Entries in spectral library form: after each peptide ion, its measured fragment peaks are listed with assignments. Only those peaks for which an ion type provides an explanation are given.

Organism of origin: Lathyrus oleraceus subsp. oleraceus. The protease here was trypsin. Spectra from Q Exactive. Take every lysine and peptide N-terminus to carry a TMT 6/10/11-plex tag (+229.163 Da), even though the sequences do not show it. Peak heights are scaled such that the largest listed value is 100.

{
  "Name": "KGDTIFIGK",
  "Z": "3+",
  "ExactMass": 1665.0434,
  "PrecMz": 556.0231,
  "mz_values": [120.081, 230.170, 376.276, 433.297, 546.381, 587.426, 693.450, 759.476, 832.529, 842.514, 860.527, 907.585, 945.613, 973.611, 1092.683, 1120.678],
  "intensity_values": [11, 47, 16, 31, 19, 3, 16, 100, 20, 4, 41, 6, 37, 24, 19, 23],
  "assignment": ["imm. F", "cleaved tag", "y_1", "y_2", "y_3", "b_1", "y_4", "b_3", "a_4", "b_4-H2O", "b_4", "y_6", "a_5", "b_5", "a_6", "b_6"]
}
Reliability: secure, 99%

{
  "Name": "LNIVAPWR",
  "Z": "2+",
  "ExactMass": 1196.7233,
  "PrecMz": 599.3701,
  "mz_values": [159.092, 175.119, 230.170, 315.259, 343.254, 344.172, 441.225, 457.297, 458.252, 512.262, 529.289, 542.387, 570.381, 628.355, 669.450, 740.487, 741.435, 855.484, 1197.731],
  "intensity_values": [10, 55, 100, 19, 26, 19, 50, 67, 20, 14, 16, 40, 84, 15, 59, 42, 11, 25, 93],
  "assignment": ["imm. W", "y_1", "cleaved tag", "a_1", "b_1", "y_2-NH3", "y_3-NH3", "b_2", "y_3", "y_4-NH3", "y_4", "a_3", "b_3", "y_5", "b_4", "b_5", "y_6", "y_7", "prec"]
}
Reliability: secure, 99%

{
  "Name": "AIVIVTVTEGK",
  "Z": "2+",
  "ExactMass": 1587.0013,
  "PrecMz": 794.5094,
  "mz_values": [185.165, 213.159, 230.170, 273.212, 301.208, 376.275, 386.296, 414.291, 433.298, 485.367, 513.360, 562.340, 626.443, 663.388, 725.514, 762.457, 846.485, 863.507, 962.569],
  "intensity_values": [6, 9, 73, 22, 57, 20, 19, 73, 31, 8, 100, 16, 42, 25, 17, 14, 9, 22, 12],
  "assignment": ["int. IV-CO", "int. IV", "cleaved tag", "a_1", "b_1", "y_1", "a_2", "b_2", "y_2", "a_3", "b_3", "y_3", "b_4", "y_4", "b_5", "y_5", "y_6-NH3", "y_6", "y_7"]
}
Reliability: secure, 99%

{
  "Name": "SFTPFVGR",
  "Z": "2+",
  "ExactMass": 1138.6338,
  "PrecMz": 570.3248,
  "mz_values": [112.087, 120.081, 158.092, 175.119, 215.114, 230.170, 289.208, 317.203, 436.276, 464.272, 537.323, 547.307, 558.303, 565.319, 575.331, 781.443, 809.439, 1139.640],
  "intensity_values": [9, 17, 24, 38, 10, 100, 15, 24, 14, 20, 9, 30, 10, 73, 26, 24, 37, 63],
  "assignment": ["imm. R-NH3", "imm. F", "y_1-NH3", "y_1", "y_2-NH3", "cleaved tag", "a_1", "b_1", "a_2", "b_2", "a_3", "b_3-H2O", "y_5-NH3", "b_3", "y_5", "a_5", "b_5", "prec"]
}
Reliability: secure, 99%

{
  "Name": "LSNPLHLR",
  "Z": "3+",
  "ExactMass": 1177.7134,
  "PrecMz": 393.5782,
  "mz_values": [110.072, 158.092, 175.119, 223.155, 230.170, 251.150, 271.176, 288.203, 315.259, 343.254, 402.291, 408.235, 412.276, 425.262, 430.286, 516.334, 526.319, 538.346, 544.329, 635.399, 737.443],
  "intensity_values": [37, 6, 43, 18, 36, 25, 6, 20, 18, 34, 8, 11, 19, 74, 46, 30, 12, 18, 100, 10, 8],
  "assignment": ["imm. H", "y_1-NH3", "y_1", "int. LH-CO", "cleaved tag", "int. LH", "y_2-NH3", "y_2", "a_1", "b_1", "a_2", "y_3-NH3", "b_2-H2O", "y_3", "b_2", "a_3", "b_3-H2O", "y_4", "b_3", "y_5", "b_5-NH3"]
}
Reliability: secure, 99%

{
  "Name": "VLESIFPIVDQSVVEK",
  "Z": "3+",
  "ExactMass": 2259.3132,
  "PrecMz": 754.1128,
  "mz_values": [120.081, 183.149, 211.144, 215.102, 230.170, 244.093, 301.244, 310.212, 329.238, 376.275, 425.239, 442.322, 487.306, 505.318, 571.365, 604.386, 630.402, 640.386, 658.397, 703.455, 743.487, 771.481, 790.486, 890.555, 901.519, 918.549, 1033.572, 1128.690],
  "intensity_values": [41, 30, 21, 5, 41, 7, 8, 6, 19, 45, 13, 13, 6, 49, 34, 59, 8, 23, 83, 18, 24, 91, 16, 12, 6, 100, 9, 12],
  "assignment": ["imm. F", "int. PI-CO", "int. PI", "int. VD", "cleaved tag", "int. DQ", "a_1", "int. PIV", "b_1", "y_1", "int. PIVD", "b_2", "y_2-H2O", "y_2", "b_3", "y_3", "a_4", "b_4-H2O", "b_4", "y_4", "a_5", "b_5", "y_5", "a_6", "y_6-NH3", "b_6", "y_7", "b_8"]
}
Reliability: secure, 99%